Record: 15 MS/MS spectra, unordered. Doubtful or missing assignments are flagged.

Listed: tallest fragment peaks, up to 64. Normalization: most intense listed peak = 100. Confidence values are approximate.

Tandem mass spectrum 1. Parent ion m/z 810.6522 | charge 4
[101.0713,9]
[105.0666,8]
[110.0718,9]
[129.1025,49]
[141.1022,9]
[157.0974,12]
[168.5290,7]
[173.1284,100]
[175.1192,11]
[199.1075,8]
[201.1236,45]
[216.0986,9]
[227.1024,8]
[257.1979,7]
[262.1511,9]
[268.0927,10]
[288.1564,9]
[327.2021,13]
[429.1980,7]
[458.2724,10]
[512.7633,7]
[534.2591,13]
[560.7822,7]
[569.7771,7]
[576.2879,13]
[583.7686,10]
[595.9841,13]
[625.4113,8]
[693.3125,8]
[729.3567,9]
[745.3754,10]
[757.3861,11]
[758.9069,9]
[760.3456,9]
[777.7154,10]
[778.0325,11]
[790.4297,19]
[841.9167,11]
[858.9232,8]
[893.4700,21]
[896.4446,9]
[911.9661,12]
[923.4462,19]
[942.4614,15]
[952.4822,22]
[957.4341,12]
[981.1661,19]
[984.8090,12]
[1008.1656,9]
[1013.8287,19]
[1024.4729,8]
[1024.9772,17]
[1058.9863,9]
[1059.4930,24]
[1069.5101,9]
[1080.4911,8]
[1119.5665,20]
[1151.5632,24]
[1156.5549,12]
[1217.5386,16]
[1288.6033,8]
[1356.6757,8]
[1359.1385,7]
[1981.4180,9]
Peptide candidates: no confident match

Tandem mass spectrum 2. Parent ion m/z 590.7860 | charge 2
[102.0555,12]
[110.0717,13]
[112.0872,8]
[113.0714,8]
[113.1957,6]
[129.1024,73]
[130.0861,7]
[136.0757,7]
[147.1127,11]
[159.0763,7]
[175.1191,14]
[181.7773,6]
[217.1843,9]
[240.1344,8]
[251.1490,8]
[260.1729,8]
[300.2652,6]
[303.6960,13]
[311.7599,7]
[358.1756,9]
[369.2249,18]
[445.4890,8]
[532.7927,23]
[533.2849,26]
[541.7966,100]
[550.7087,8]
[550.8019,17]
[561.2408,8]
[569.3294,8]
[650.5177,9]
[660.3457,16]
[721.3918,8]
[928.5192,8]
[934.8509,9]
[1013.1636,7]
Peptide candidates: no reliable match

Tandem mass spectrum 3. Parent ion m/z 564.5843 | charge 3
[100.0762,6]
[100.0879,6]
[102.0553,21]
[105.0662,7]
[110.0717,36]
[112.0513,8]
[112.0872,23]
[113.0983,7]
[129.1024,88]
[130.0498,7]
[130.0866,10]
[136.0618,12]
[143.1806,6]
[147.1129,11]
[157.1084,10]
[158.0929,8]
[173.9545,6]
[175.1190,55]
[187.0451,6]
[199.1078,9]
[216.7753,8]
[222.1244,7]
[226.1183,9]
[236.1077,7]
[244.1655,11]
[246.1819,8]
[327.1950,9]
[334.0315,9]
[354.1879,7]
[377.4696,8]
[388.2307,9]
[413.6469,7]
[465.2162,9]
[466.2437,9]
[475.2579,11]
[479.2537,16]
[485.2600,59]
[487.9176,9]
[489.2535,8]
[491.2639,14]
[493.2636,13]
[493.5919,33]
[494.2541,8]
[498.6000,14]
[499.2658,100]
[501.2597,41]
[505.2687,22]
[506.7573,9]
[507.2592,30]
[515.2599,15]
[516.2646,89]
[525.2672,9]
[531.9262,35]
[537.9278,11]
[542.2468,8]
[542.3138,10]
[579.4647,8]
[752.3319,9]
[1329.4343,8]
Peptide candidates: no confident match

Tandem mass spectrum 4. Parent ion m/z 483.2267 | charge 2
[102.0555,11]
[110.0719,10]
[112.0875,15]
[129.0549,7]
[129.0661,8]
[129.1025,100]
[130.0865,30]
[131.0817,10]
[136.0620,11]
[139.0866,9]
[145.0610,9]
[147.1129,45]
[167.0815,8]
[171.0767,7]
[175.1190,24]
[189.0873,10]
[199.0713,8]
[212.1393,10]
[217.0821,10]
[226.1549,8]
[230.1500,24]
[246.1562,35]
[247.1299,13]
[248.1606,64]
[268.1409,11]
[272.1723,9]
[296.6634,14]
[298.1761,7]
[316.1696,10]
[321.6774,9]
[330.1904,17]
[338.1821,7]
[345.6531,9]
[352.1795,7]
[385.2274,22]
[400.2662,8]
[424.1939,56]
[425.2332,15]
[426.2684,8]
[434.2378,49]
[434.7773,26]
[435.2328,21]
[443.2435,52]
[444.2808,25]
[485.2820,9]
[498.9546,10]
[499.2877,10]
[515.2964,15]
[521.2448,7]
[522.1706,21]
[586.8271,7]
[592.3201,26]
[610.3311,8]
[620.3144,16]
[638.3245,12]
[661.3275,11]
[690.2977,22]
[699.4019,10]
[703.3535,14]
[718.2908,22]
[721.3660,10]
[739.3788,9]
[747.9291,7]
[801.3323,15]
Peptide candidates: none found

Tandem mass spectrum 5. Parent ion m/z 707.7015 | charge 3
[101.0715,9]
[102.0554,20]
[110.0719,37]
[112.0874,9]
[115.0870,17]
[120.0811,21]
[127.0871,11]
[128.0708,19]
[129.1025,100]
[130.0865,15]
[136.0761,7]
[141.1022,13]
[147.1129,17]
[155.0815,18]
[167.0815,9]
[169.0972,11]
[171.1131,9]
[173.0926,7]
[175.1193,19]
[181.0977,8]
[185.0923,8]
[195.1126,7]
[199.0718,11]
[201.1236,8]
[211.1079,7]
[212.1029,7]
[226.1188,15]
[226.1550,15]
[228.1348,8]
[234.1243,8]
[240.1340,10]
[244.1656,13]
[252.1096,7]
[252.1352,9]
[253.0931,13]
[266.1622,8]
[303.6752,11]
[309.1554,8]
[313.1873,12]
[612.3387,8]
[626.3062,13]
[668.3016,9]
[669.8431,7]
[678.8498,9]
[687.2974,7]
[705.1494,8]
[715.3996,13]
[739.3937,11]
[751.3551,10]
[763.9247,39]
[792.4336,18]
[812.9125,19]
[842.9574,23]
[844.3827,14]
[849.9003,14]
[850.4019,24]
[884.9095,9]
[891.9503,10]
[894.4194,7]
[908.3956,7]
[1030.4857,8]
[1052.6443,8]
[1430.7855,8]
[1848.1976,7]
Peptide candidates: no reliable match

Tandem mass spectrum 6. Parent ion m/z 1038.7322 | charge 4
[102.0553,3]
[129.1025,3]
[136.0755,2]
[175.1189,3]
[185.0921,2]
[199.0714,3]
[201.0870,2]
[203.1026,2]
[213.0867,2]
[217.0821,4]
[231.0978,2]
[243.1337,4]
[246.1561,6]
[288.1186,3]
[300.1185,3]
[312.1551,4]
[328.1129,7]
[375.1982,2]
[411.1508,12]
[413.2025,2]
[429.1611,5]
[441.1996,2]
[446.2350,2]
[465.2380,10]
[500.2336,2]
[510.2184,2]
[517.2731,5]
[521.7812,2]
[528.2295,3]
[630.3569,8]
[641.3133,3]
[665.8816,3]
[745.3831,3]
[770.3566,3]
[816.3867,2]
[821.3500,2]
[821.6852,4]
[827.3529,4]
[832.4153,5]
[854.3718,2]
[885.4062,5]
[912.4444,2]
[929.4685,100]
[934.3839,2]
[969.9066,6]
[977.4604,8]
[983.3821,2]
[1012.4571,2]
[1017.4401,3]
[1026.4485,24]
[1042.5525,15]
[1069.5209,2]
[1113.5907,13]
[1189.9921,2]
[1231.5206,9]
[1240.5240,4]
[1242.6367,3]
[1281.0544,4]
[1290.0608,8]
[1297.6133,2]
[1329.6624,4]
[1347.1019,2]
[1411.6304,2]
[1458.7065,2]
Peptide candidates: not identified

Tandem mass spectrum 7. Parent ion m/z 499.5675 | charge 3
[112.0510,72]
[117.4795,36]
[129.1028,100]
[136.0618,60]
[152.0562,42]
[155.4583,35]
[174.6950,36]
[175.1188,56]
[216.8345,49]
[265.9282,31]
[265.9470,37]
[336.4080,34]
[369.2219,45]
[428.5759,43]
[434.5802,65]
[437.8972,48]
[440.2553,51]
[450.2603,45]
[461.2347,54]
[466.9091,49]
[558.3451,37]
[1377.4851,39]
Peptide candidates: no reliable match

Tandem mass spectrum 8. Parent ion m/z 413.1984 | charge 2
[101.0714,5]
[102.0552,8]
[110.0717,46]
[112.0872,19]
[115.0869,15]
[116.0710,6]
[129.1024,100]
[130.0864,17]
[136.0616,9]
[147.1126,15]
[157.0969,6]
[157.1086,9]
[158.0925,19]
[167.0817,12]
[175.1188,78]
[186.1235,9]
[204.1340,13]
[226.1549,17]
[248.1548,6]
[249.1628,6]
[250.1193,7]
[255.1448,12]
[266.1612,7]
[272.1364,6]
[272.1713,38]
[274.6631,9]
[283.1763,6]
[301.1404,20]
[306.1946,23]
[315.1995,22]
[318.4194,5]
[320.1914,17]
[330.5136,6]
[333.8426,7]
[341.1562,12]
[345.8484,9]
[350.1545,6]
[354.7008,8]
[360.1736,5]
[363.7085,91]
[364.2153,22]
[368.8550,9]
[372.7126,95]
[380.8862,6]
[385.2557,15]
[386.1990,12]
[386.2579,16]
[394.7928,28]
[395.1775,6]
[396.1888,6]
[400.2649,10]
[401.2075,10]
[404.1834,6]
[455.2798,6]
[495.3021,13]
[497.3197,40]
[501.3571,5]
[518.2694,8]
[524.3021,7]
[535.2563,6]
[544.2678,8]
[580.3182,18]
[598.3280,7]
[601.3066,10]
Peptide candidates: not identified

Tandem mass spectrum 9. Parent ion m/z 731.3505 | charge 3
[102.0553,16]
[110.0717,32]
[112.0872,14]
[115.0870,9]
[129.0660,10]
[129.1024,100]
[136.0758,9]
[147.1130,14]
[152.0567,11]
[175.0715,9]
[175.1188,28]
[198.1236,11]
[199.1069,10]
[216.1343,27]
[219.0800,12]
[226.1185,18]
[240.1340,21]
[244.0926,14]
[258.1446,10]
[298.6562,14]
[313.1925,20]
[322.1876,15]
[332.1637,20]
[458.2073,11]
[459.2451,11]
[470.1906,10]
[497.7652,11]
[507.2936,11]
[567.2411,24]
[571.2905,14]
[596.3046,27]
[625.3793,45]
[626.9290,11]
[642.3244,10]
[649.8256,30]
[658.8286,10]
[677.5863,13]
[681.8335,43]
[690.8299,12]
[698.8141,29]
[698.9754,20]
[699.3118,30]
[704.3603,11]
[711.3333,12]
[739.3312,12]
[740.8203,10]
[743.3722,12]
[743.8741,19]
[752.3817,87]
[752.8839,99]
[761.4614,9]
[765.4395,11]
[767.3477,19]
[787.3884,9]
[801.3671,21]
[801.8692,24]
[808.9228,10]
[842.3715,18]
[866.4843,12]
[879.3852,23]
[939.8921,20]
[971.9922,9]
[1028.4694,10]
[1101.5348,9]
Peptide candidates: no peptide assigned

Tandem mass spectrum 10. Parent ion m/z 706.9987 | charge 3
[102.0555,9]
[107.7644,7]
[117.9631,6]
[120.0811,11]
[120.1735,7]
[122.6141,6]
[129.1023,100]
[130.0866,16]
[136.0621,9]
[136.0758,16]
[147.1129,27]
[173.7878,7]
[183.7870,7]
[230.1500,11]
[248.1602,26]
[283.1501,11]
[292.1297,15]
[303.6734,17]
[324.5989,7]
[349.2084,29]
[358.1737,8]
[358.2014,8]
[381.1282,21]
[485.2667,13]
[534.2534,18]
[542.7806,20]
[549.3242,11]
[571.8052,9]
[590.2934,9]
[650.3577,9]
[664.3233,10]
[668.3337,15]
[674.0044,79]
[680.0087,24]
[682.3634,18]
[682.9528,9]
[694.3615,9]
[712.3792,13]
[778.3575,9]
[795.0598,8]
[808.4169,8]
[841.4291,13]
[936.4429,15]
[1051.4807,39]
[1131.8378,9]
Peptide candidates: no peptide assigned

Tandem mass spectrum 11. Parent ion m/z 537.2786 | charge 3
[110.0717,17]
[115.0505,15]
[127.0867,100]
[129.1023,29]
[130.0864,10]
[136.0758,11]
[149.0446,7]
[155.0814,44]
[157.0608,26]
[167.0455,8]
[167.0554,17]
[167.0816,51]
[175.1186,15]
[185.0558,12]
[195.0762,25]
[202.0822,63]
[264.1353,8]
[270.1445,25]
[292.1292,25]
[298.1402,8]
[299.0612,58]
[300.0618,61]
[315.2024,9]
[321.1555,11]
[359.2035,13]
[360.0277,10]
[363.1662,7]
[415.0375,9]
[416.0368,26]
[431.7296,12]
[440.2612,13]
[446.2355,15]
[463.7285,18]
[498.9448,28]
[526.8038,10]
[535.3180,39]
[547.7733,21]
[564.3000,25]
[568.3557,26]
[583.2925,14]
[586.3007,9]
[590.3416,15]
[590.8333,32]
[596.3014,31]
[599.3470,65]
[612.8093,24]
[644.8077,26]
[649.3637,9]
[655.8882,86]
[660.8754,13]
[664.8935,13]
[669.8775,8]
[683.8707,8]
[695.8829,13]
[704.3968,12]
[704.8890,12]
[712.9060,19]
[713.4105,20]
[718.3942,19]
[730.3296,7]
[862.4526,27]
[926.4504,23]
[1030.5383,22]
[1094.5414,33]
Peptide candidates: unassigned

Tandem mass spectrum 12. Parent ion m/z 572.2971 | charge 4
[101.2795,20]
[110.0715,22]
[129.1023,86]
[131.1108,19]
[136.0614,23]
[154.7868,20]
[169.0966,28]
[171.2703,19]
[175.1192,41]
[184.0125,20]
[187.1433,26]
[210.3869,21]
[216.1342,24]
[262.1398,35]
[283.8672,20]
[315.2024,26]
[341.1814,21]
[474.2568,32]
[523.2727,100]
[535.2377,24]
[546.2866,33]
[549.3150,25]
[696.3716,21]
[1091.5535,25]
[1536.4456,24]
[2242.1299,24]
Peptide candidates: unassigned

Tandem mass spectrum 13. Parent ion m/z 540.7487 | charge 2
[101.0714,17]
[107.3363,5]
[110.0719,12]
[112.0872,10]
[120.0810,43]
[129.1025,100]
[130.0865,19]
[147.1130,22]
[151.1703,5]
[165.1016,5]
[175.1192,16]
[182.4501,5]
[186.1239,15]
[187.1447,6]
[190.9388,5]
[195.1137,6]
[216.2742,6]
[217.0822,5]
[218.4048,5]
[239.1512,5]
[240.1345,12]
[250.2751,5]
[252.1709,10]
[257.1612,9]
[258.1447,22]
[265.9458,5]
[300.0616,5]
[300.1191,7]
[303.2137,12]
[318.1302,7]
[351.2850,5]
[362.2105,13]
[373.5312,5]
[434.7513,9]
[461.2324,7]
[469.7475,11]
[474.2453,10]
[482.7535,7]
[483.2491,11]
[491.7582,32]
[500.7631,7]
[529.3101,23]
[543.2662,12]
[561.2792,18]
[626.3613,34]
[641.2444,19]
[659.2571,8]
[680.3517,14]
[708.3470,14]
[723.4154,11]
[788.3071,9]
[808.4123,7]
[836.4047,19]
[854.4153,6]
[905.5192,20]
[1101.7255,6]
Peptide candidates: unassigned

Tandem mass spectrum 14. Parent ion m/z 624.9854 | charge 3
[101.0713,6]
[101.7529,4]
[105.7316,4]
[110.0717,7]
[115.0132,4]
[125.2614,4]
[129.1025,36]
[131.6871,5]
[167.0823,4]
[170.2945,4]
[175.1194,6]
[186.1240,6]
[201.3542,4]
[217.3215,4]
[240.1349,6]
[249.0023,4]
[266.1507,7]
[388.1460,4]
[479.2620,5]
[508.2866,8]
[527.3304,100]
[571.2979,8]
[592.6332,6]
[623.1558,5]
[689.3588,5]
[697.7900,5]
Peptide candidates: no peptide assigned

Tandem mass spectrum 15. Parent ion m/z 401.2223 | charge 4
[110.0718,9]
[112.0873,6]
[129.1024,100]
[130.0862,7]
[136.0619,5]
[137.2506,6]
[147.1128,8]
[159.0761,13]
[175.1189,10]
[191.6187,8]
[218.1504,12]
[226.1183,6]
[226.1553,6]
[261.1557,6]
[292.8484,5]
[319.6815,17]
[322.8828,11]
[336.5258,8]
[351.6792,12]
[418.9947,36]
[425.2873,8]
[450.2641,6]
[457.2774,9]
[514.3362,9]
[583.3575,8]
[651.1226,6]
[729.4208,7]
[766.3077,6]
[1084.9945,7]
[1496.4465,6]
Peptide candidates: unassigned

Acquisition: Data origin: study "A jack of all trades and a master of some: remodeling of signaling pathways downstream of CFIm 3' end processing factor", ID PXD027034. Organism of origin: Homo sapiens. Mass spectrometer used: Q Exactive HF.